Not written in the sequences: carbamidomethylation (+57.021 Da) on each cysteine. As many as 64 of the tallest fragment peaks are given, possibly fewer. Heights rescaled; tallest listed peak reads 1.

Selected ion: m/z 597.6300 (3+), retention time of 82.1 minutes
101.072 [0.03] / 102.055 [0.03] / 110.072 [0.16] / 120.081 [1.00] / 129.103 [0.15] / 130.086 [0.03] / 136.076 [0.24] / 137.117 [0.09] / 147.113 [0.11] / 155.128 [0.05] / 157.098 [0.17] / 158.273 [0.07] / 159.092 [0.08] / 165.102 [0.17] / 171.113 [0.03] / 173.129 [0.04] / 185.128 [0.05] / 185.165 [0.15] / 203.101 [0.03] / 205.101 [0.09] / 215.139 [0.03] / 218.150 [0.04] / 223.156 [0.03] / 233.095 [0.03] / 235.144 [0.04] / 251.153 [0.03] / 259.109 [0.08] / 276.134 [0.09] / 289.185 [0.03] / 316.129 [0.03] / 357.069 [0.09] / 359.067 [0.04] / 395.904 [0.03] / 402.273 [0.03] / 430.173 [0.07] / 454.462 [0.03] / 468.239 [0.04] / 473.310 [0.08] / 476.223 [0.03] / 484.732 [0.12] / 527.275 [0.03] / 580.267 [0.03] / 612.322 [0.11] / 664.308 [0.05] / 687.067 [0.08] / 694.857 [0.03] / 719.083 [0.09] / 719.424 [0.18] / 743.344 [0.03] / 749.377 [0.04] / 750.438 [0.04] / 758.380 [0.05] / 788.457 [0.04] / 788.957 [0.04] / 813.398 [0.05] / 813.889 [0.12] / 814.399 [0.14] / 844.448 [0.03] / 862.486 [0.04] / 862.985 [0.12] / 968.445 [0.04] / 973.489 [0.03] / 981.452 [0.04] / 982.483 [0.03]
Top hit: FQEYHIQ(deam)QNEALAAK (confidence 80%); else FQEYHIQQ(deam)NEALAAK (confidence 10%); else FQEYHIQQN(deam)EALAAK (confidence 5%)
Precursor neutral mass: 1789.868 Da
Peak identities, taking the likeliest candidate: {"120.081": "imm. F", "136.076": "imm. Y", "110.072": "imm. H", "129.103": "y1-H2O", "813.889": "b14-H2O²⁺", "147.113": "y1", "612.322": "y11²⁺", "276.134": "b2", "259.109": "b2-NH3", "473.310": "y5", "430.173": "internal-EYH", "185.128": "internal-AL", "758.380": "y13²⁺", "813.398": "y14-H2O²⁺", "218.150": "y2", "749.377": "y13-H2O²⁺", "130.086": "y1-NH3", "844.448": "y8", "251.153": "internal-HI", "289.185": "y3", "101.072": "imm. Q", "402.273": "y4", "102.055": "imm. E", "973.489": "y9", "223.156": "internal-HI-CO", "743.344": "b12-NH3²⁺"}

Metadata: organism=Homo sapiens. Proteins were proteolysed with trypsin. MS2 fragmentation method: HCD.